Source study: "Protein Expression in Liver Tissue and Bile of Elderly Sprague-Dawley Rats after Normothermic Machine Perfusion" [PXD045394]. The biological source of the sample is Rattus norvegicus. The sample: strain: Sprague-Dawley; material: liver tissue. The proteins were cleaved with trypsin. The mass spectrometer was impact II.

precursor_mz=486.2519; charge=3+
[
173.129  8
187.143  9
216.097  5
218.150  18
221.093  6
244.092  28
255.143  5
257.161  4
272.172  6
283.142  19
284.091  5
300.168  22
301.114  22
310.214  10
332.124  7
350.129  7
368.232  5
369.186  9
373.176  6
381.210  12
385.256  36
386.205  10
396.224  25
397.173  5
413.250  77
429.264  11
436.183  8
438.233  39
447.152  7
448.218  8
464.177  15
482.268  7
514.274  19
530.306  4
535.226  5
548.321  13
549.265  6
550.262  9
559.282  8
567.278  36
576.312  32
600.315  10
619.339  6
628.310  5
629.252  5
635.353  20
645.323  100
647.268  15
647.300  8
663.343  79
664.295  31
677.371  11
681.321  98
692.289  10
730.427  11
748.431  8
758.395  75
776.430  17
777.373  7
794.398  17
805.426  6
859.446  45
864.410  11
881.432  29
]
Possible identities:
1. KGNIYSINEGYAK | near certain, 99%
Chemical formula: C65H101N17O21; Precursor mass error: -1.3 ppm; Matched intensity: 62%; Protein match: Fructose-1,6-bisphosphatase 1 (Fbp1, P19112); Protein positions: 206-218; Taxon: Rattus norvegicus; Neutral mass: 1455.734 Da; Residues whose order the peaks leave open: K1-N3, A12-K13
Identified fragments:
[
173.129  8 = none
187.143  9 = none
216.097  5 = internal-NE-CO
218.150  18 = y2
221.093  6 = internal-GY
244.092  28 = internal-NE
255.143  5 = none
257.161  4 = none
272.172  6 = a3
283.142  19 = b3-NH3
284.091  5 = none
300.168  22 = b3
301.114  22 = internal-NEG
310.214  10 = none
332.124  7 = none
350.129  7 = none
368.232  5 = none
369.186  9 = none
373.176  6 = none
381.210  12 = y3
385.256  36 = a4
386.205  10 = none
396.224  25 = b4-NH3
397.173  5 = none
413.250  77 = b4
429.264  11 = none
436.183  8 = none
438.233  39 = y4
447.152  7 = none
448.218  8 = internal-GNIY
464.177  15 = internal-NEGY
482.268  7 = none
514.274  19 = none
530.306  4 = none
535.226  5 = none
548.321  13 = a5
549.265  6 = y5-H2O
550.262  9 = none
559.282  8 = b5-NH3
567.278  36 = y5
576.312  32 = b5
600.315  10 = none
619.339  6 = none
628.310  5 = none
629.252  5 = none
635.353  20 = a6
645.323  100 = none
647.268  15 = none
647.300  8 = b12-NH3(2+)
663.343  79 = b6
664.295  31 = y6-NH3
677.371  11 = none
681.321  98 = y6
692.289  10 = none
730.427  11 = none
748.431  8 = a7
758.395  75 = none
776.430  17 = b7
777.373  7 = y7-NH3
794.398  17 = y7
805.426  6 = none
859.446  45 = none
864.410  11 = y8-NH3
881.432  29 = y8
]